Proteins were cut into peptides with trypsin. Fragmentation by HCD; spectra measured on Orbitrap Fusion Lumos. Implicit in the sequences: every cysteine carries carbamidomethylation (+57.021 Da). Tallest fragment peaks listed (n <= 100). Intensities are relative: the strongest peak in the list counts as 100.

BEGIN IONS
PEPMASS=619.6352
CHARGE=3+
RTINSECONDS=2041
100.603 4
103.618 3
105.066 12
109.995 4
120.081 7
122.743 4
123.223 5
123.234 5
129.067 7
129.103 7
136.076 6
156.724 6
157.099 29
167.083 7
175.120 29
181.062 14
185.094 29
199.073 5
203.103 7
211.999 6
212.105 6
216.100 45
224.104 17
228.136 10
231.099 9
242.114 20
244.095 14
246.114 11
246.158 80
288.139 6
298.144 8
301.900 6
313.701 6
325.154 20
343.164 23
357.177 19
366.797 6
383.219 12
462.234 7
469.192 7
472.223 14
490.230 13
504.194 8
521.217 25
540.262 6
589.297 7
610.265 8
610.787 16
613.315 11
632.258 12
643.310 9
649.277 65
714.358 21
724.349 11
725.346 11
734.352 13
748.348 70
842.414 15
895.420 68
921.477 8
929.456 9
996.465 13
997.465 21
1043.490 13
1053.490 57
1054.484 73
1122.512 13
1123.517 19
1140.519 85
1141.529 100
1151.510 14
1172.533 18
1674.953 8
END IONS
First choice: SQINEIENSQTTEHAR (confidence 99%)
Chemical formula: C74H121N25O31
Precursor error: +9.5 ppm
Share of listed intensity explained: 22%
Cleavages seen: 11 of 15
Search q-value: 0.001
Precursor neutral mass: 1855.884 Da
Residues the ladder does not order: S1-Q2, I3-E5, T12-E13
Peak identities:
175.12  y(1)
246.16  y(2)
383.22  y(3)
613.32  y(5)
714.36  y(6)
842.41  y(7)
929.46  y(8)
1043.49  y(9)
1172.53  y(10)
643.31  y(11)++
216.10  b(2)
199.07  b(2)-NH3
997.47  b(9)-H2O
357.18  internal INE